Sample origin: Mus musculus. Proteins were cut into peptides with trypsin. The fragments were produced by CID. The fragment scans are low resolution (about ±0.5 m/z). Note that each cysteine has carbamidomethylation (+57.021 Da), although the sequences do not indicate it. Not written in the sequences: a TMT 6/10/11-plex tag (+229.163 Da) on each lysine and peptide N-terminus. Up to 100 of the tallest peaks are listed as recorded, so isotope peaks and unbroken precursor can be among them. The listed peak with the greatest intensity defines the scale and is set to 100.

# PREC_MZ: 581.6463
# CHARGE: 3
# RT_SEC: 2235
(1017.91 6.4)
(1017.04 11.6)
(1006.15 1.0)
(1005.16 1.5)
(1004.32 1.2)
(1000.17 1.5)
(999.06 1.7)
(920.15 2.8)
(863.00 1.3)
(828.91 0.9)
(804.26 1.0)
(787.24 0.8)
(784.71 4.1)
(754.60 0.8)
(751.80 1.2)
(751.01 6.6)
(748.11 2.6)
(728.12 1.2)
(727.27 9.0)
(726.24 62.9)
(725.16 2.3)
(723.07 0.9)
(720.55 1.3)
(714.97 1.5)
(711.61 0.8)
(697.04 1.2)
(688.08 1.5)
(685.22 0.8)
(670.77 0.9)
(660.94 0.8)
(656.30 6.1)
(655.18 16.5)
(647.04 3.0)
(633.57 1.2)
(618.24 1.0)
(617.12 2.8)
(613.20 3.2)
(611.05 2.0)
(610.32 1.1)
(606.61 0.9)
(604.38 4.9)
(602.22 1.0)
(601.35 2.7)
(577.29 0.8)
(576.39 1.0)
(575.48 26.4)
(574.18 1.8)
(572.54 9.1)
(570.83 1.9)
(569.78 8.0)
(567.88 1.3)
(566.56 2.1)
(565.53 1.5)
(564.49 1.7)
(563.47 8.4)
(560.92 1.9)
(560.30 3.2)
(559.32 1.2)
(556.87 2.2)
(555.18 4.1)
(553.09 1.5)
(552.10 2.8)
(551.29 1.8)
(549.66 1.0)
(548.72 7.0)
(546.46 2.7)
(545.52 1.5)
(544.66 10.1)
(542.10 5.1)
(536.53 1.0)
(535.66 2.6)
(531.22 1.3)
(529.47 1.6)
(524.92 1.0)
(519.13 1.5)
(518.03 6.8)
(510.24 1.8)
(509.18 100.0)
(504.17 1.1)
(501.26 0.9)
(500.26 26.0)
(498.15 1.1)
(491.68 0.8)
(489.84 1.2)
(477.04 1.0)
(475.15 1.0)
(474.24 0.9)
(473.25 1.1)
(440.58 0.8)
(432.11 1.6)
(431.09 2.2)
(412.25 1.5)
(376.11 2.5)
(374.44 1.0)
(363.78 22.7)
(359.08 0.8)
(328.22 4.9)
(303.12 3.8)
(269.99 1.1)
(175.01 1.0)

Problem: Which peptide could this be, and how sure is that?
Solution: {"QALIAPGDTESQQR": "confident"}

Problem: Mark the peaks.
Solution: 303.12 = y2 | 363.78 = b5^2 | 431.09 = y3 | 500.26 = y9-H2O^2 | 509.18 = y9^2 | 518.03 = y4 | 519.13 = y4 M+1 | 535.66 = y10-H2O^2 | 542.10 = b3 | 544.66 = y10^2 | 548.72 = b9^2 | 575.48 = precursor-H2O^3 | 601.35 = y11^2 | 613.20 = b10^2 | 647.04 = y5 | 655.18 = b4 | 656.30 = b4 M+1 | 726.24 = b5 | 727.27 = b5 M+1 | 748.11 = y6 | 784.71 = b13^2 | 920.15 = y8 | 1017.04 = y9 | 1017.91 = y9 M+1

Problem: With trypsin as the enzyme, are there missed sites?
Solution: No site was missed.

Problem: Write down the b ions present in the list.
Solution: b3, b4, b5, b9, b10 and b13.